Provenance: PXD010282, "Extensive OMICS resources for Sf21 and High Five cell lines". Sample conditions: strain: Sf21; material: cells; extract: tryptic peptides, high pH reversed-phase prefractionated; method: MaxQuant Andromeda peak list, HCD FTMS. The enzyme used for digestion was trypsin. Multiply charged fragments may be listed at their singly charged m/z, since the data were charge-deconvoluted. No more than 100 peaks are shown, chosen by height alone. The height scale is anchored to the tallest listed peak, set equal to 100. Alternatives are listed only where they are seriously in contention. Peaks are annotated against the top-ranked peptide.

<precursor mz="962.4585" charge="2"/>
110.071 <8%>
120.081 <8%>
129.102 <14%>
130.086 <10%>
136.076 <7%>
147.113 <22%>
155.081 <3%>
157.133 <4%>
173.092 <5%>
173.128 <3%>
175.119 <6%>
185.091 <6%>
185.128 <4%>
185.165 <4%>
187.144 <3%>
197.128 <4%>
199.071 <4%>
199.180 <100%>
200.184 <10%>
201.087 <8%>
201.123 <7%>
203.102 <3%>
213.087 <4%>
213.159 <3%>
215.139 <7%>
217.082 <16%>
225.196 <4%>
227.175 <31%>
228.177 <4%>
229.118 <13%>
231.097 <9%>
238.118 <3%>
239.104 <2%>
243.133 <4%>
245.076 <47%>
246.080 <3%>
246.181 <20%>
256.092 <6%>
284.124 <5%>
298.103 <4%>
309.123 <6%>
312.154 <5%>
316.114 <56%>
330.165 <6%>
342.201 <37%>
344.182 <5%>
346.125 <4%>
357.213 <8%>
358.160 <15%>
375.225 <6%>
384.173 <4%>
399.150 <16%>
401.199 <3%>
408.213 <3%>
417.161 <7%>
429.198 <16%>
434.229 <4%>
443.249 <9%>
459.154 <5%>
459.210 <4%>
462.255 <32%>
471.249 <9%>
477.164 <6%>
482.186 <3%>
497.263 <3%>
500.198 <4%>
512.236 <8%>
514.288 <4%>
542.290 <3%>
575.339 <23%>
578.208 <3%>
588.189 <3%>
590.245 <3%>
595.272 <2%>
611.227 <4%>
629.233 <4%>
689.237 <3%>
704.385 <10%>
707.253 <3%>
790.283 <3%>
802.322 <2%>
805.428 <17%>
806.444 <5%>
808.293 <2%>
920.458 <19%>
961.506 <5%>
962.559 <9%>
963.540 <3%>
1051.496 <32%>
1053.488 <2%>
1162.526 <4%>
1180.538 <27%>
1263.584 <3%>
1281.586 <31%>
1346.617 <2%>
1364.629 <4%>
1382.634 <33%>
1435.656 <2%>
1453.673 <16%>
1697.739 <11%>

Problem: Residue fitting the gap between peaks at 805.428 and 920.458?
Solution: gap=115.030; residue=aspartate (D); residue mass=115.027

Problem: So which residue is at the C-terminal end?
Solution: Residue: lysine (K).

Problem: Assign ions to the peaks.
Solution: 199.180 a2; 316.114 internal DEA; 245.076 internal DE; 342.201 b3; 1382.634 y12; 1051.496 y9; 462.255 y4; 227.175 b2; 1281.586 y11; 1180.538 y10; 575.339 y5; 147.113 y1; 246.181 y2; 920.458 y8; 805.428 y7; 429.198 internal IDEA; 1453.673 y13; 217.082 internal DT; 358.160 internal IDE; 129.102 y1-H2O; 229.118 internal ID; 1697.739 y15; 130.086 y1-NH3; 200.184 a2 isotope; 704.385 y6; 471.249 b4; 443.249 a4; 231.097 internal TE; 357.213 y3-H2O; 201.087 internal EA; 201.123 internal LS; 417.161 internal DEAT; 215.139 internal EL-CO; 477.164 internal TEMD; 330.165 internal ELS; 185.091 internal TT-H2O; 375.225 y3; 173.092 internal AT; 312.154 internal ELS-H2O; 344.182 internal TEL; 346.125 internal DTE; 459.210 internal DTEL; 199.071 internal DT-H2O; 213.087 internal TE-H2O; 1162.526 y10-H2O; 298.103 internal DEA-H2O; 228.177 b2 isotope; 1364.629 y12-H2O; 243.133 internal EL; 173.128 internal LS-CO; 246.080 internal DE isotope; 203.102 internal TT; 1263.584 y11-H2O; 155.081 internal AT-H2O; 1435.656 y13-H2O

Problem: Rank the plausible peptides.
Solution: LIDEATTEMDTELSEVK - 99%